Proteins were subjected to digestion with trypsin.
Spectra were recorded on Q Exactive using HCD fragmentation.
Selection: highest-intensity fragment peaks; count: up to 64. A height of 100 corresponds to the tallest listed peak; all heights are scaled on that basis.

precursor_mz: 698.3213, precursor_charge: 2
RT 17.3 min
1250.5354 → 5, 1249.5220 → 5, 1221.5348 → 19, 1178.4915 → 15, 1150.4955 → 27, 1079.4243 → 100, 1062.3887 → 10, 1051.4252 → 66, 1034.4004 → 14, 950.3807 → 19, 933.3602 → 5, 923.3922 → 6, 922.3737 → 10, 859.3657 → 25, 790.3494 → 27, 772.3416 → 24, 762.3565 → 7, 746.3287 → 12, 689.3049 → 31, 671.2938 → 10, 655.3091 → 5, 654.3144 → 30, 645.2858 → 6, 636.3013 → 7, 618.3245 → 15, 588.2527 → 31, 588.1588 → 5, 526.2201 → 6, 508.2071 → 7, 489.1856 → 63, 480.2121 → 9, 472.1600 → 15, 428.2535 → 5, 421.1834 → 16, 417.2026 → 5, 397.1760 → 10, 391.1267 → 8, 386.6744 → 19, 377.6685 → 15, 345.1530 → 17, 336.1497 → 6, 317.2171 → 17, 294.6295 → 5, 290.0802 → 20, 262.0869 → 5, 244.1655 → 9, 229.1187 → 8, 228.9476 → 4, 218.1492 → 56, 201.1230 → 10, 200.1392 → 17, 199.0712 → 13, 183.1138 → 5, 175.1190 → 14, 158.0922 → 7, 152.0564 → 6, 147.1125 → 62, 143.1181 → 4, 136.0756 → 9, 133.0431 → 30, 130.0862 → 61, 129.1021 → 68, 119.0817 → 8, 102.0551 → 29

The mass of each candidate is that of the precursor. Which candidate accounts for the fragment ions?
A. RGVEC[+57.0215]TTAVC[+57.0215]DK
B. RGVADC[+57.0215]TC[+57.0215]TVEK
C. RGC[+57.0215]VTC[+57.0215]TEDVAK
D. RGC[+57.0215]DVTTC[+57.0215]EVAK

D (RGC[+57.0215]DVTTC[+57.0215]EVAK).

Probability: 99%
Ion assignments: 147.1125 (y1) | 218.1492 (y2) | 317.2171 (y3) | 489.1856 (b4) | 588.2527 (b5) | 689.3049 (b6) | 345.1530 (b6++) | 790.3494 (b7) | 950.3807 (b8) | 1079.4243 (b9) | 1178.4915 (b10) | 1249.5220 (b11) | 129.1021 (y1-H2O) | 130.0862 (y1-NH3) | 200.1392 (y2-H2O) | 201.1230 (y2-NH3) | 428.2535 (y4-H2O) | 472.1600 (b4-NH3) | 671.2938 (b6-H2O) | 336.1497 (b6-H2O++) | 772.3416 (b7-H2O) | 386.6744 (b7-H2O++) | 933.3602 (b8-NH3) | 1062.3887 (b9-NH3) | 762.3565 (a7) | 1051.4252 (a9) | 1150.4955 (a10) | 1221.5348 (a11) | 229.1187 (EV internal) | 262.0869 (TC[+57.0215] internal) | 290.0802 (C[+57.0215]E internal) | 391.1267 (TC[+57.0215]E internal) | 102.0551 (imm(E)) | 133.0431 (imm(C(cam))) | 1250.5354 (b11 iso1)